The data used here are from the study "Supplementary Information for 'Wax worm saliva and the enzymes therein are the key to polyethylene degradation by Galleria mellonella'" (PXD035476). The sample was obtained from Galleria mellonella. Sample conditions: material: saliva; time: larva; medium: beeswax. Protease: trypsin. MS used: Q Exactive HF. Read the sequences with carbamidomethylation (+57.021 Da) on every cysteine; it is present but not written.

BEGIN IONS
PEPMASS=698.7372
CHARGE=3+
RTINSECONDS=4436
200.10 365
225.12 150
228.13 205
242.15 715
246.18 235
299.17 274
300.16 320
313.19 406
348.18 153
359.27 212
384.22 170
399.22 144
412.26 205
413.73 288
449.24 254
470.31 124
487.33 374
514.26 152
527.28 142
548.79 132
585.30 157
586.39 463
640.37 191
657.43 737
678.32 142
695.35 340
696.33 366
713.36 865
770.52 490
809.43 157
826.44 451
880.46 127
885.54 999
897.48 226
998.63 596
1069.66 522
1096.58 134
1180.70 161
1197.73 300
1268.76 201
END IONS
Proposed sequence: LQAAGGTNIAQALDIAVQIVK (near certain)
Precursor error: +2.5 ppm | Source protein: Inter-alpha-trypsin inhibitor heavy chain H4-like isoform X1 (LOC113522488, A0A6J3CFW0) | Observed mass: 2093.190 Da
Annotated peaks:
200.10 → int QA
225.12 → b2-NH3
228.13 → int NI
242.15 → b2
246.18 → y2
299.17 → int NIA
300.16 → int ALD
313.19 → b3
359.27 → y3
384.22 → b4
399.22 → int DIAV
412.26 → int IAVQ
487.33 → y4
586.39 → y5
657.43 → y6
695.35 → b8-H2O
696.33 → b8-NH3
713.36 → b8
770.52 → y7
826.44 → b9
880.46 → b10-NH3
885.54 → y8
897.48 → b10
998.63 → y9
1069.66 → y10
1096.58 → b12
1180.70 → y11-NH3
1197.73 → y11
1268.76 → y12